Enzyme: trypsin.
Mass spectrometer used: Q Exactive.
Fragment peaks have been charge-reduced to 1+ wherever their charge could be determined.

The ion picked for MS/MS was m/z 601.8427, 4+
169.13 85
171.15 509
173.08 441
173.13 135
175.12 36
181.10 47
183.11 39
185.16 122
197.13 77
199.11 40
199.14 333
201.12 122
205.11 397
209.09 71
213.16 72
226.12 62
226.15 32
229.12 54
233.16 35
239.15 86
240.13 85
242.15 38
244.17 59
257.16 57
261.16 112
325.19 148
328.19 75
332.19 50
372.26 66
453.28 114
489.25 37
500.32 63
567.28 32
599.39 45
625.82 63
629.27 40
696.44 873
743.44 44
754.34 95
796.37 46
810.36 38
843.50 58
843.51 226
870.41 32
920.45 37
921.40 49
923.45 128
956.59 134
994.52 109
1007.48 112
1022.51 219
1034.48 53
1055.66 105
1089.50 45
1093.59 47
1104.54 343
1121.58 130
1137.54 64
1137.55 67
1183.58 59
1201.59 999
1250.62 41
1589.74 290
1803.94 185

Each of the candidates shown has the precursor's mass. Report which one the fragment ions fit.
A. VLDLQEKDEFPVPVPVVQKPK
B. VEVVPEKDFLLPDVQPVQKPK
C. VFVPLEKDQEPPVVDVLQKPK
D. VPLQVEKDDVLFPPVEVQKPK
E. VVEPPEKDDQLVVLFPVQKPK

VVEPPEKDDQLVVLFPVQKPK, candidate E.

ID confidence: 0.99
Peak identities: a2 at 171.15, b2 at 199.14, y2-H2O at 226.15, y4-NH3++ at 242.15, y2 at 244.17, internal PVQ at 325.19, b3 at 328.19, y3 at 372.26, internal PVQK at 453.28, y4 at 500.32, y5 at 599.39, b11++ at 625.82, y6 at 696.44, y7 at 843.51, y8 at 956.59, y9 at 1055.66, b10 at 1137.54, b11 at 1250.62